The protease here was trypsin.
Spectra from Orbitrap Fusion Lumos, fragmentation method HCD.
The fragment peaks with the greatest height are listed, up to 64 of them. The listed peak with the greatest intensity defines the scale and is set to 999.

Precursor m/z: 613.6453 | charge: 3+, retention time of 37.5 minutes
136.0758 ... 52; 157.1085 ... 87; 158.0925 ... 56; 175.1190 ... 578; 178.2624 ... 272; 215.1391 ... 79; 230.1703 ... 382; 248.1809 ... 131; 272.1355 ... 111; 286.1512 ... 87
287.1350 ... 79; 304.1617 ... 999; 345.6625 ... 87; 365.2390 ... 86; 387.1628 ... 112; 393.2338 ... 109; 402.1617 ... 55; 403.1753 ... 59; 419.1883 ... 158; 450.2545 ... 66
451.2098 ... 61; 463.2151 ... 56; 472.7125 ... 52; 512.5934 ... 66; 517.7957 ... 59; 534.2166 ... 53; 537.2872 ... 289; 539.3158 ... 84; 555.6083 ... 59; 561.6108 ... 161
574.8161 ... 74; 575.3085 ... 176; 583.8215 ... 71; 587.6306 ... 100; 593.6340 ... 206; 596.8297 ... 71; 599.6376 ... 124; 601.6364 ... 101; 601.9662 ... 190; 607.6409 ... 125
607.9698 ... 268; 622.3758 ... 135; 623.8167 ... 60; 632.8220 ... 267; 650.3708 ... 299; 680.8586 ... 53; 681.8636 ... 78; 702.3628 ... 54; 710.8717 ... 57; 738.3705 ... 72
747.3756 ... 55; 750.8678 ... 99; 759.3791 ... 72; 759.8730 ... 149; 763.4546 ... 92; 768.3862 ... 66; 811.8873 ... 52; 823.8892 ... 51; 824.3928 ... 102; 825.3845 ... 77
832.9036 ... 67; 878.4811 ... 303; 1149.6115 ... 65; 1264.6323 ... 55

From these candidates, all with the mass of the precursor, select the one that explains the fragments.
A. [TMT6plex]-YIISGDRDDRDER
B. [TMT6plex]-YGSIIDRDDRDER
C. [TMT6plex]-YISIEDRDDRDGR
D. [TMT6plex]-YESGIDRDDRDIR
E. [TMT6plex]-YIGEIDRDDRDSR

B. Matches (b and y ions) = 16 for A, 19 for B, 3 for C, 3 for D and 3 for E.

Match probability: 0.99
Explained peaks: {"Y immonium": 136.0758, "y1-H2O": 157.1085, "y1-NH3": 158.0925, "y1": 175.1190, "cleaved tag": 230.1703, "DR internal": 272.1355, "y2-H2O": 286.1512, "y2-NH3": 287.1350, "y2": 304.1617, "y5++": 345.6625, "a1": 365.2390, "DRD internal": 387.1628, "b1": 393.2338, "y3-NH3": 402.1617, "y6++": 403.1753, "y3": 419.1883, "b2": 450.2545, "y7-NH3++": 472.7125, "b7++": 517.7957, "b3": 537.2872, "b8++": 575.3085, "prec-H2O+++": 607.6409, "prec-NH3+++": 607.9698, "a4": 622.3758, "b9-H2O++": 623.8167, "b9++": 632.8220, "b4": 650.3708, "b10-NH3++": 702.3628, "b10++": 710.8717, "b11-H2O++": 759.3791, "b11-NH3++": 759.8730, "b5": 763.4546, "b11++": 768.3862, "b12-NH3++": 824.3928, "b12++": 832.9036, "b6": 878.4811, "b8": 1149.6115, "b9": 1264.6323}